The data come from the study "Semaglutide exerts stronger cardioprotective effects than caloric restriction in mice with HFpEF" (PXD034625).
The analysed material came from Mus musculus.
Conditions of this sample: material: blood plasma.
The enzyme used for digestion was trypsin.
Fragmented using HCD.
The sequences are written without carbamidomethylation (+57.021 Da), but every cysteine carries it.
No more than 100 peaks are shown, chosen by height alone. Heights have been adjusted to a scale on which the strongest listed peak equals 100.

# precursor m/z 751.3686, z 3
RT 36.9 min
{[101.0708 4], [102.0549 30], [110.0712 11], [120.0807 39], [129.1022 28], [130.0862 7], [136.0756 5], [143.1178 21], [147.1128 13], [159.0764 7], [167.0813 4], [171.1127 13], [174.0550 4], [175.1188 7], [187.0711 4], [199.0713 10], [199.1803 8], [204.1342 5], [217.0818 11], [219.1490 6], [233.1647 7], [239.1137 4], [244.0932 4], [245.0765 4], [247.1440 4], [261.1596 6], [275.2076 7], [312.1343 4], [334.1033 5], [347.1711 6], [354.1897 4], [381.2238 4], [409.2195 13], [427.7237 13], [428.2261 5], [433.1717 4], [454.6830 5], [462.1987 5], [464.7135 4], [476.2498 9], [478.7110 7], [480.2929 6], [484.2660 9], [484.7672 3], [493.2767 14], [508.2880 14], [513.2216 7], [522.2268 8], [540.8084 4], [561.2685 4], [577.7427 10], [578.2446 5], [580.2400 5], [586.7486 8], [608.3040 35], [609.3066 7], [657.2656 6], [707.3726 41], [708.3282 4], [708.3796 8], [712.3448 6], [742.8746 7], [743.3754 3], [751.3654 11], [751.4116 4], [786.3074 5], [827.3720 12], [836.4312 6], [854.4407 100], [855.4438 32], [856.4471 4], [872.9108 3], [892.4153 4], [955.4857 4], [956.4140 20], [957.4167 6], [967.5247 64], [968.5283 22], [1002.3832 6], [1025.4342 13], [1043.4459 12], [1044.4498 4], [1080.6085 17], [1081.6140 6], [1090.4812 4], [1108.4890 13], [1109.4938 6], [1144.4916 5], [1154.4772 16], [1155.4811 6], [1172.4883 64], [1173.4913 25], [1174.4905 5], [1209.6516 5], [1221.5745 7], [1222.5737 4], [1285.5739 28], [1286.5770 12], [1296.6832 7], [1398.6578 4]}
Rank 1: AVTHVGM(ox)DESEIIFVDW(diox)KK
Conf.: 0.70
Alternative assignments: none in contention
Ion assignments:
102.0549: Imm-E
110.0712: Imm-H
120.0807: Imm-F
129.1022: y1-H2O
130.0862: y1-NH3
143.1178: a2
147.1128: y1
171.1127: b2
199.0713: int(ES-H2O)
217.0818: int(ES)
233.1647: int(IF-CO)
239.1137: int(TH)
245.0765: int(DE)
247.1440: y3^2
261.1596: int(IF)
275.2076: y2
334.1033: int(DW(diox))
347.1711: int(W(diox)K)
354.1897: y5^2
381.2238: a4
409.2195: b4
427.7237: y6^2
428.2261: y6^2 13C
433.1717: int(VDW(diox))
462.1987: int(DW(diox)K)
476.2498: y3-NH3
478.7110: b9^2
480.2929: a5
484.2660: y7^2
484.7672: y7^2 13C
493.2767: y3
508.2880: b5
513.2216: b10-H2O^2
522.2268: b10^2
540.8084: y8^2
561.2685: int(VDW(diox)K)
577.7427: b11-H2O^2
578.2446: b11-H2O^2 13C
580.2400: int(FVDW(diox))
586.7486: b11^2
608.3040: y4
609.3066: y4 13C
707.3726: y5
708.3796: y5 13C
712.3448: b7
751.3654: precursor^3
827.3720: b8
836.4312: y6-H2O
854.4407: y6
855.4438: y6 13C
856.4471: y6 13C2
872.9108: y14^2
892.4153: b9-CH4SO
956.4140: b9
957.4167: b9 13C
967.5247: y7
968.5283: y7 13C
1025.4342: b10-H2O
1043.4459: b10
1044.4498: b10 13C
1080.6085: y8
1081.6140: y8 13C
1108.4890: b11-CH4SO
1109.4938: b11-CH4SO 13C
1144.4916: a11
1154.4772: b11-H2O
1155.4811: b11-H2O 13C
1172.4883: b11
1173.4913: b11 13C
1174.4905: b11 13C2
1209.6516: y9
1221.5745: b12-CH4SO
1222.5737: b12-CH4SO 13C
1285.5739: b12
1286.5770: b12 13C
1296.6832: y10
1398.6578: b13